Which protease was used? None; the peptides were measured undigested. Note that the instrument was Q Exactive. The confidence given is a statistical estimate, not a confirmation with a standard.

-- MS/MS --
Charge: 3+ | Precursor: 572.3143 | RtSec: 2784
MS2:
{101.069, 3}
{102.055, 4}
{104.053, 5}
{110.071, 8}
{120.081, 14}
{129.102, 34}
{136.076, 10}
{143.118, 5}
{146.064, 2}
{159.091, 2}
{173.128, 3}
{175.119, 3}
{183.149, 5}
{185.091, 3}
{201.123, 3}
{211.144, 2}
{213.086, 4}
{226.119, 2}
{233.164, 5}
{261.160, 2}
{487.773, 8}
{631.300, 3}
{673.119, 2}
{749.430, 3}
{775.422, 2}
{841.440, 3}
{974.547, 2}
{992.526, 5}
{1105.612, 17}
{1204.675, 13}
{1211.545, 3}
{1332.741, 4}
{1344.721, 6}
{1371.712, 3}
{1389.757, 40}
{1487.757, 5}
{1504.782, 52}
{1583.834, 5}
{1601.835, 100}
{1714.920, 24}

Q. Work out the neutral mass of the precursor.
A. Evaluating 3 × (m/z − 1.00728) gives 1713.921 Da.

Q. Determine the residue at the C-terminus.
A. It is arginine (R).

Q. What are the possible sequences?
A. LPDGQVITIGNERFR
ID confidence: almost certain, 99%

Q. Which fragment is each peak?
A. y1 at 175.119, y8 at 992.526, y9 at 1105.612, y10 at 1204.675, y11 at 1332.741, y12 at 1389.757, y13 at 1504.782, y14 at 1601.835, b2 at 211.144, y13-NH3 at 1487.757, y14-H2O at 1583.834, a2 at 183.149, precursor at 1714.920, int(PD-CO) at 185.091, int(PD) at 213.086, immonium Q at 101.069, immonium E at 102.055, immonium F at 120.081

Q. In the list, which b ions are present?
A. b2.

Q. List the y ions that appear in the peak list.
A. y1, y8, y9, y10, y11, y12, y13 and y14.

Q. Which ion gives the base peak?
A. m/z 1601.835 is y14: the last 14 residues (PDGQVITIGNERFR), charge 1+.

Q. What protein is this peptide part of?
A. Actin, cytoplasmic 2 (Actg1, P63260), residues 242 to 256; the same sequence is also encoded elsewhere (other genes: 7).